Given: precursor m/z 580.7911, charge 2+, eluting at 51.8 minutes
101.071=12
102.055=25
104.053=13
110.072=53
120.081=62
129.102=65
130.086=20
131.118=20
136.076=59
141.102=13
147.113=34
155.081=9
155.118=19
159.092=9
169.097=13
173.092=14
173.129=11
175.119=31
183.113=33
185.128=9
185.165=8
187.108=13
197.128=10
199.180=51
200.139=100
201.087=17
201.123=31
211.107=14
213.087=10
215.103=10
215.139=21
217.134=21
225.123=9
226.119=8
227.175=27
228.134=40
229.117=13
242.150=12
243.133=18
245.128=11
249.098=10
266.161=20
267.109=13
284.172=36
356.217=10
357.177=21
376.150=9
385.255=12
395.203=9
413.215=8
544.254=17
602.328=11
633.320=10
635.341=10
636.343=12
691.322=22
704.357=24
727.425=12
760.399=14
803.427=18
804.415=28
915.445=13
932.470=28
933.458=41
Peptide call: NLELFMEHK
Probability: 99%
Close rivals: nothing close
Calculated monoisotopic mass: 1159.5696 Da | Intensity explained: 47% | Backbone bonds with an ion: 7 of 8 | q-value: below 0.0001 | Neutral mass: 1159.568 Da
Fragment assignments: a2 (200.14) | y1-H2O (129.10) | imm. F (120.08) | imm. H (110.07) | y7 (933.46) | b2 (228.13) | y2 (284.17) | y1 (147.11) | y6 (804.42) | imm. E (102.06) | y5 (691.32) | b3 (357.18) | y1-NH3 (130.09) | y2-H2O (266.16) | y4 (544.25) | b2-NH3 (211.11) | y7-H2O (915.45) | imm. M (104.05) | internal-LEL (356.22) | y3-H2O (395.20) | y3 (413.22)

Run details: This one is from Drosophila melanogaster. Protease for the digest: trypsin. Instrument used: Q Exactive. Fragmentation used: HCD.